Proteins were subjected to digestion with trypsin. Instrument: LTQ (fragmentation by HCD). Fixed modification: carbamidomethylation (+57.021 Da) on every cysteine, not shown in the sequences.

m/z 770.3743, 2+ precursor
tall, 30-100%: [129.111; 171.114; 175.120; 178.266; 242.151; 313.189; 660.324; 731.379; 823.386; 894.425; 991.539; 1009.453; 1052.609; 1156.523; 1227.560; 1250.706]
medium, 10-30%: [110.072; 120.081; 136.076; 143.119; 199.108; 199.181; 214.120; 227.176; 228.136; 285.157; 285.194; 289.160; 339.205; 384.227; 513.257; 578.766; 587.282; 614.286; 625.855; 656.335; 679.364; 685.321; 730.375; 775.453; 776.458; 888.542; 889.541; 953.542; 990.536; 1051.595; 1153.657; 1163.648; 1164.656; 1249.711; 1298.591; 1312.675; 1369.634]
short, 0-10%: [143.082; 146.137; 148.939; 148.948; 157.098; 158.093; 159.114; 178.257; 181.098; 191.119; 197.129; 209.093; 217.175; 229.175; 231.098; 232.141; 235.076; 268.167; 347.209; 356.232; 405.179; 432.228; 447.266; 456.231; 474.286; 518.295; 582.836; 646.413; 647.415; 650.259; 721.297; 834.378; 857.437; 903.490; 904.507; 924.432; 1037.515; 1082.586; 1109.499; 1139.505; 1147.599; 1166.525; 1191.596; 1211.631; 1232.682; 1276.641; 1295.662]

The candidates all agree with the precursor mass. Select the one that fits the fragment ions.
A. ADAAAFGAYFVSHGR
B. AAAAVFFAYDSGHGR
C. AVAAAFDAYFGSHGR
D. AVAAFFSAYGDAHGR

The answer is C. The number of matched b and y ions is 3 for A, 10 for B, 19 for C and 10 for D.

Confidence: 0.99
Fragment ions: [(175.120, "y1 +R"), (232.141, "y2 +G"), (456.231, "y4 +SH"), (513.257, "y5 +G"), (660.324, "y6 +F"), (823.386, "y7 +Y"), (894.425, "y8 +A"), (1009.453, "y9 +D"), (1156.523, "y10 +F"), (578.766, "y10^2"), (1227.560, "y11 +A"), (614.286, "y11^2"), (1298.591, "y12 +A"), (1369.634, "y13 +A"), (685.321, "y13^2"), (171.114, "b2 +AV"), (242.151, "b3 +A"), (313.189, "b4 +A"), (384.227, "b5 +A"), (158.093, "y1-NH3"), (1139.505, "y10-NH3"), (143.119, "a2"), (285.194, "a4"), (356.232, "a5"), (143.082, "AA internal"), (214.120, "AAA internal"), (405.179, "AAFD internal"), (110.072, "Imm-H"), (120.081, "Imm-F"), (136.076, "Imm-Y")]